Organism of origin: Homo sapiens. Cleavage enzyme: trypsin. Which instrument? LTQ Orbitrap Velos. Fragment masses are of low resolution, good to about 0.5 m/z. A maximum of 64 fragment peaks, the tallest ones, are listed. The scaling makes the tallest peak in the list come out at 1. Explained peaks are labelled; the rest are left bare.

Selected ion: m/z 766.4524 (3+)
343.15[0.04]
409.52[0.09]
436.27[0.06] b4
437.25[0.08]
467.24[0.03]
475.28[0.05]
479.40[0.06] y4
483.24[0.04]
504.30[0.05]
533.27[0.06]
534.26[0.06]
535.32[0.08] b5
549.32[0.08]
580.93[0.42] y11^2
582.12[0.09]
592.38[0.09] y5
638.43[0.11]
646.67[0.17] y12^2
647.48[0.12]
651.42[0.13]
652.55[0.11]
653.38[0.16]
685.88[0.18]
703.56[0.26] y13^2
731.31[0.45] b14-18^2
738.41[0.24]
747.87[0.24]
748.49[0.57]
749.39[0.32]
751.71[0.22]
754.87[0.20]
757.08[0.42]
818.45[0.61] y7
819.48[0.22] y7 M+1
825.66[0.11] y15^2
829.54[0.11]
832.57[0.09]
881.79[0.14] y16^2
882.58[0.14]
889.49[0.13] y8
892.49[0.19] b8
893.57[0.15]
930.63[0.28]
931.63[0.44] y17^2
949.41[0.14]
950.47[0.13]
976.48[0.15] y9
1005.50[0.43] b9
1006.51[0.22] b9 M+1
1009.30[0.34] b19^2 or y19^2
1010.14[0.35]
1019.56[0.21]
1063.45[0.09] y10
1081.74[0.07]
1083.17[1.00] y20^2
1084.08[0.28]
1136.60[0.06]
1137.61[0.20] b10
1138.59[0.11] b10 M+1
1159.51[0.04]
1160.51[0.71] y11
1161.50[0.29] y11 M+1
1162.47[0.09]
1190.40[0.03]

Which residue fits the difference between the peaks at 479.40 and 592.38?
Gap of 112.98 observed, consistent with residue mass 113.08 for leucine or isoleucine (L/I).

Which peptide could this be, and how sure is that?
K[Label:2H(4)]FGVVLDEIK[Label:2H(4)]PSSAPELQAVR[Label:13C(6)] - high

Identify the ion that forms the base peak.
The ion y20^2 gives the peak at m/z 1083.17; it corresponds to the last 20 residues (FGVVLDEIKPSSAPELQAVR), charge 2+.